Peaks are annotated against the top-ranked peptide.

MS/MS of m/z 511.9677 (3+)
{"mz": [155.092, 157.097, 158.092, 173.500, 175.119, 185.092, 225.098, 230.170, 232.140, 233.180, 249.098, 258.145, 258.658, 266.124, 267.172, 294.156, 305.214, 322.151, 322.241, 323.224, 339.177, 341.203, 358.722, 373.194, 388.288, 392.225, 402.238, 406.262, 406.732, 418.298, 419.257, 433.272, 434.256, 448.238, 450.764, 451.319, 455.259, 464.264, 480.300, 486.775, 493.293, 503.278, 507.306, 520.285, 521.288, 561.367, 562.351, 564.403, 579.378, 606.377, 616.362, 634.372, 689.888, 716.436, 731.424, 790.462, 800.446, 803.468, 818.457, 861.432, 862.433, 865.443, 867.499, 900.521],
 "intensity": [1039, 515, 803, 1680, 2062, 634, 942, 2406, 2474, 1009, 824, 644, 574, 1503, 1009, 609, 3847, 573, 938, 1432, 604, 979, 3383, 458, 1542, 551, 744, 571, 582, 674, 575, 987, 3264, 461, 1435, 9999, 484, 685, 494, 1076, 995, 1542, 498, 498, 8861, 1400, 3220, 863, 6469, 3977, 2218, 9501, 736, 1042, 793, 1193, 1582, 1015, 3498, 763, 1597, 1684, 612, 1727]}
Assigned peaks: [(451.319, "y_1 +K[+304.2071]"), (579.378, "y_2 +Q"), (716.436, "y_3 +H"), (358.722, "y_3++"), (803.468, "y_4 +S"), (402.238, "y_4++"), (900.521, "y_5 +P"), (450.764, "y_5++"), (507.306, "y_6++ +L"), (434.256, "b_1 +[+304.2071]-E"), (521.288, "b_2 +S"), (634.372, "b_3 +L"), (731.424, "b_4 +P"), (818.457, "b_5 +S"), (561.367, "y_2-H2O"), (562.351, "y_2-NH3"), (503.278, "b_2-H2O"), (616.362, "b_3-H2O"), (800.446, "b_5-H2O"), (406.262, "a_1"), (493.293, "a_2"), (606.377, "a_3"), (790.462, "a_5"), (157.097, "PS-CO internal"), (185.092, "PS internal"), (225.098, "SH internal"), (266.124, "HQ internal"), (322.151, "PSH internal"), (305.214, "intact tag")]
Assignment: [+304.2071]-ESLPSHQK[+304.2071]
Probability correct: 99%
Modifications: a TMTpro tag on the N-terminus and a TMTpro tag on K8; Molecular formula: C55[13C]14H114N14[15N]4O20; Calculated mass: 1532.8808 Da; Precursor error: +0.3 ppm; From protein: NEDD4-binding protein 1 (N4bp1, D3ZT79); Residues: 145-152; Taxon: Rattus norvegicus; Observed mass: 1532.881 Da; Order not fixed by the main ion series: none

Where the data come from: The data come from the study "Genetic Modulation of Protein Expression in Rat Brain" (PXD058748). The sample is from Rattus norvegicus. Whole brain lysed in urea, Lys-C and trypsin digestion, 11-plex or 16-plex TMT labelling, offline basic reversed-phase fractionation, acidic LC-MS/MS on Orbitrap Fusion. Digest: trypsin. Instrument and fragmentation method: Orbitrap Fusion, HCD.